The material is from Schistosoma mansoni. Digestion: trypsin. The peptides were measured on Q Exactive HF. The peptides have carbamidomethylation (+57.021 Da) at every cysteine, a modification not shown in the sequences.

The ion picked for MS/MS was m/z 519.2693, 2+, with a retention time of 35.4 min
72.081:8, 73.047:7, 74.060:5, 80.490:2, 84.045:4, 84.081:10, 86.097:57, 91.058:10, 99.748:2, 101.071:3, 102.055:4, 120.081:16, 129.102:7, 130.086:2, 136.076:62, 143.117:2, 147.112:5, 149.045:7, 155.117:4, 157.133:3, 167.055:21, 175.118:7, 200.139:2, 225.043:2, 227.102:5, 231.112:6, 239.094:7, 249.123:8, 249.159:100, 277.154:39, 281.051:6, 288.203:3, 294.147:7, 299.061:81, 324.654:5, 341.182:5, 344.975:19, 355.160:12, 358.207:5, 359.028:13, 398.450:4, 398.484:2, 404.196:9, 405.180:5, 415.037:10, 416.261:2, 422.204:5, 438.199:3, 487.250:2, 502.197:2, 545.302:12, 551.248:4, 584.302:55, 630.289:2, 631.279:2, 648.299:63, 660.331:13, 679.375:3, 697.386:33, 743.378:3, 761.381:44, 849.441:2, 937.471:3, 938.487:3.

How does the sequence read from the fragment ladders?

Since the precursor at m/z 519.2693 has charge 2+, its neutral mass is 1036.524 Da.

The y series is read from the C-terminus and starts from water plus a proton (19.018):
y1 147.112: +128.094 = K
y2 294.147: +147.035 = M(+15.99)
y3 422.204: +128.057 = Q
y4 551.248: +129.044 = E
y5 648.299: +97.051 = P
y6 761.381: +113.082 = L/I
Remainder from the last y ion to MH+: 276.15 = tentatively L/I + Y, order unknown

Combined: <276.15>LPEQM(ox)K. These steps give only the mass of each gap. L is written for L/I.

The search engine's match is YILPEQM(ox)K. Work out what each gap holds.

276.15 = YI (calculated 276.147)
The whole peptide comes to 1036.526 Da, against 1036.524 measured.

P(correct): 0.99
Annotation: {"E-H2O immonium": 84.045, "K-NH3 immonium": 84.081, "L/I immonium": 86.097, "Q immonium": 101.071, "E immonium": 102.055, "y(1)-H2O": 129.102, "y(1)-NH3": 130.086, "Y immonium": 136.076, "y(1)": 147.112, "int PE": 227.102, "a(2)": 249.159, "b(2)": 277.154, "y(2)": 294.147, "y(5)^2": 324.654, "int PEQ": 355.160, "y(3)-CH4SO": 358.207, "y(3)-H2O": 404.196, "y(3)-NH3": 405.180, "y(3)": 422.204, "y(4)-CH4SO": 487.250, "int PEQM(ox)": 502.197, "y(4)": 551.248, "y(5)-CH4SO": 584.302, "y(5)-H2O": 630.289, "y(5)-NH3": 631.279, "y(5)": 648.299, "y(6)-CH4SO": 697.386, "y(6)-H2O": 743.378, "y(6)": 761.381}